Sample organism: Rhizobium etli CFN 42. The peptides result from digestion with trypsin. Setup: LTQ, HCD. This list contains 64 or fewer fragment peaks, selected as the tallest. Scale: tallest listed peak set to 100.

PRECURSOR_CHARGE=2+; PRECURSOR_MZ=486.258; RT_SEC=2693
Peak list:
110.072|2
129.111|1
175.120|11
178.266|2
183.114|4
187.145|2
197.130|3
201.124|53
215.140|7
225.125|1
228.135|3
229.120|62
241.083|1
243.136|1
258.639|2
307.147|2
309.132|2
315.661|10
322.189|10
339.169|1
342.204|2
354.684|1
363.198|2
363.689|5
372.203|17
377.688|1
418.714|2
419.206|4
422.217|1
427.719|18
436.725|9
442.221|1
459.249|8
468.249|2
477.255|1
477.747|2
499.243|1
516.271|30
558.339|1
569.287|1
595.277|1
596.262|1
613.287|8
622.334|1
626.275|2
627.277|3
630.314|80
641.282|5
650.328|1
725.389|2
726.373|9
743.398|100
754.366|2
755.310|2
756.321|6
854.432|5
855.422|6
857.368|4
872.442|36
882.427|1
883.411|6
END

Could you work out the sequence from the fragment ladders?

The precursor ion at m/z 486.258 carries charge 2+, so its neutral mass is 970.501 Da.

y ions in order from the C-terminus, measured from water plus a proton (19.018):
y1 175.120: +156.102 = R
y2 322.189: +147.069 = F
y3 459.249: +137.060 = H
y4 516.271: +57.022 = G
y5 630.314: +114.043 = N
y6 743.398: +113.084 = L/I
y7 872.442: +129.044 = E
Delta (MH+ - last y): 99.07 = V

Reading the b ions from the N-terminus, with a proton (1.007) as the start:
b2 229.120: +228.113 = a mass that would fit D + L/I, or E + V, or M + P
b3 342.204: +113.084 = L/I
b? 650.328: +308.124 = an unread stretch
What is left from the last b ion to MH+ less water: 303.17 = a mass that would fit F + R

Match: VEINGHFR, calculated mass 970.498 Da. The mass differences alone cannot distinguish L from I.

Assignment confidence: 0.99
Annotation: {"743.398": "y6", "630.314": "y5", "229.120": "b2", "201.124": "a2", "872.442": "y7", "516.271": "y4", "427.719": "y7-H2O++", "372.203": "y6++", "175.120": "y1", "315.661": "y5++", "322.189": "y2", "726.373": "y6-NH3", "436.725": "y7++", "459.249": "y3", "613.287": "y5-NH3", "215.140": "internal EI-CO", "855.422": "y7-NH3", "854.432": "y7-H2O", "363.689": "y6-NH3++", "228.135": "internal IN", "342.204": "b3", "477.747": "precursor-NH3++", "258.639": "y4++", "309.132": "internal NGH", "110.072": "immonium H", "307.147": "y5-NH3++", "225.125": "internal EI-H2O", "422.217": "internal INGH", "243.136": "internal EI", "442.221": "y3-NH3", "499.243": "y4-NH3", "622.334": "a6", "650.328": "b6", "477.255": "precursor-H2O++"}